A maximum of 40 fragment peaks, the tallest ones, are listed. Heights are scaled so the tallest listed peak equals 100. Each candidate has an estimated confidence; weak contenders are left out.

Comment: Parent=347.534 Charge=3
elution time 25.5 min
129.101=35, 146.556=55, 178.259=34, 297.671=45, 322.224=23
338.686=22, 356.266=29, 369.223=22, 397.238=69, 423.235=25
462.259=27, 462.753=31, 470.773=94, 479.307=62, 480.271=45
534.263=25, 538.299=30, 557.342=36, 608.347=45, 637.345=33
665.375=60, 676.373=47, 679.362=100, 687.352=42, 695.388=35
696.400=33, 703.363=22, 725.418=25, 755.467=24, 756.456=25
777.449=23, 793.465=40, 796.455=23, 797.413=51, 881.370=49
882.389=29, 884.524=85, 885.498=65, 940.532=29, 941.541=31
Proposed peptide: KVHPEGKFV
Match probability: 0.99
Chemical formula: C49H77N13O12 | Calculated mass: 1039.5815 Da | Explained intensity: 36% | From protein: 26S proteasome regulatory subunit 8 (PSMC5, P62195) | Taxon: Homo sapiens
What each peak is:
129.101=35 "none", 146.556=55 "none", 178.259=34 "none", 297.671=45 "none", 322.224=23 "none"
338.686=22 "y(6)^2", 356.266=29 "none", 369.223=22 "none", 397.238=69 "c(7)^2", 423.235=25 "none"
462.259=27 "b(8)^2", 462.753=31 "none", 470.773=94 "c(8)^2", 479.307=62 "c(4)", 480.271=45 "none"
534.263=25 "none", 538.299=30 "none", 557.342=36 "none", 608.347=45 "c(5)", 637.345=33 "none"
665.375=60 "c(6)", 676.373=47 "y(6)", 679.362=100 "none", 687.352=42 "none", 695.388=35 "none"
696.400=33 "none", 703.363=22 "none", 725.418=25 "none", 755.467=24 "none", 756.456=25 "none"
777.449=23 "none", 793.465=40 "c(7)", 796.455=23 "none", 797.413=51 "z(7)", 881.370=49 "none"
882.389=29 "none", 884.524=85 "none", 885.498=65 "none", 940.532=29 "c(8)", 941.541=31 "c(8)+i"

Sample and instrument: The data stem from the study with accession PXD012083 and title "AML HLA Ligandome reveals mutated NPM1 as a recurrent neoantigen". The material is from Homo sapiens. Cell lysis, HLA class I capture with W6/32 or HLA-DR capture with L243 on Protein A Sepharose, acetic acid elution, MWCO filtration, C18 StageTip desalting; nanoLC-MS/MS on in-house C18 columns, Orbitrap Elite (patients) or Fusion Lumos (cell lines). Proteolytic digestion was not part of the sample preparation. Precursor fragmentation: EThcD.